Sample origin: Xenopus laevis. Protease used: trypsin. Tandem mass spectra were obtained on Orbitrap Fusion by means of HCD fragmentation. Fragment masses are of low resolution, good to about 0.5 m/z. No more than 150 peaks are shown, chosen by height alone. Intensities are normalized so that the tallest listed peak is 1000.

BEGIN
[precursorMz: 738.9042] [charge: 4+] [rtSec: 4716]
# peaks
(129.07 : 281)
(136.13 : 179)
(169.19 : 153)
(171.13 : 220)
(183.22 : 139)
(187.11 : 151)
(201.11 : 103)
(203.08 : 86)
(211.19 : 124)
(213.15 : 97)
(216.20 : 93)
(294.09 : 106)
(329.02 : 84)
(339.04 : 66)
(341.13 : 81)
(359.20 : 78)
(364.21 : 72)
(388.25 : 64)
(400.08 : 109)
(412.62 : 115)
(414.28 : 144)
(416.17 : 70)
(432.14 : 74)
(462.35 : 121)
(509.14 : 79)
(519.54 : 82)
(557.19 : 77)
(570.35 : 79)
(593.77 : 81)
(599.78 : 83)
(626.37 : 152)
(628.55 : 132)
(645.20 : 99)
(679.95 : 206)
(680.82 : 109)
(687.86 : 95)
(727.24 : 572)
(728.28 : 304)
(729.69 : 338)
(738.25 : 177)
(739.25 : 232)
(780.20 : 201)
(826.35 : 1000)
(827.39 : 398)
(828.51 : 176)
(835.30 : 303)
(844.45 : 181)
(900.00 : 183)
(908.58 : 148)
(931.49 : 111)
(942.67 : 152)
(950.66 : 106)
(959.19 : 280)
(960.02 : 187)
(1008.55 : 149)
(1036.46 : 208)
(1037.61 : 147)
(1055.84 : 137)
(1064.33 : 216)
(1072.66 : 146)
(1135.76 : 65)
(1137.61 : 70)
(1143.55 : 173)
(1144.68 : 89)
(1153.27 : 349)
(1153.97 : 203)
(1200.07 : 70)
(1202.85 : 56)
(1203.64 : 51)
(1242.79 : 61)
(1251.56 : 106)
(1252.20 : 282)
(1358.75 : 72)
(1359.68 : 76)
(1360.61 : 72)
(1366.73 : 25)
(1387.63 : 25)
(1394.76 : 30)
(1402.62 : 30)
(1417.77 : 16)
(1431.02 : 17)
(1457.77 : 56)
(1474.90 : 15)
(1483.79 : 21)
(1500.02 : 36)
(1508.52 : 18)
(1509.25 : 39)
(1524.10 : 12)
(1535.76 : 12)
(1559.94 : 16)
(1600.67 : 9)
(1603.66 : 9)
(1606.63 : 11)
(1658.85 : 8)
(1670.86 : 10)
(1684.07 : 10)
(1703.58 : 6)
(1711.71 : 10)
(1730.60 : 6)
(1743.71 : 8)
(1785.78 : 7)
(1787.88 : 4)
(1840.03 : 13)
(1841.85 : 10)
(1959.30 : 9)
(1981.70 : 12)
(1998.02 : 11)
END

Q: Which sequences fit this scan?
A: {"VALRGDDVPLTEQTVSQVLQSAKEQIK": "99%"}

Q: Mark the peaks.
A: 388.25 = y(3), 645.20 = y(5), 931.49 = y(8), 1143.55 = y(10), 1358.75 = y(12), 679.95 = y(12)++, 1457.77 = y(13), 729.69 = y(13)++, 780.20 = y(14)++, 844.45 = y(15)++, 908.58 = y(16)++, 959.19 = y(17)++, 1064.33 = y(19)++, 171.13 = b(2), 727.24 = b(7), 364.21 = b(7)++, 826.35 = b(8), 462.35 = b(9)++, 1036.46 = b(10), 1137.61 = b(11), 129.07 = y(1)-H2O, 835.30 = y(15)-H2O++ or y(15)-NH3++, 728.28 = b(7) iso1, 827.39 = b(8) iso1, 1037.61 = b(10) iso1, 1144.68 = y(10) iso1, 1359.68 = y(12) iso1

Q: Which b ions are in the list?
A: b2, b7, b8, b9, b10 and b11.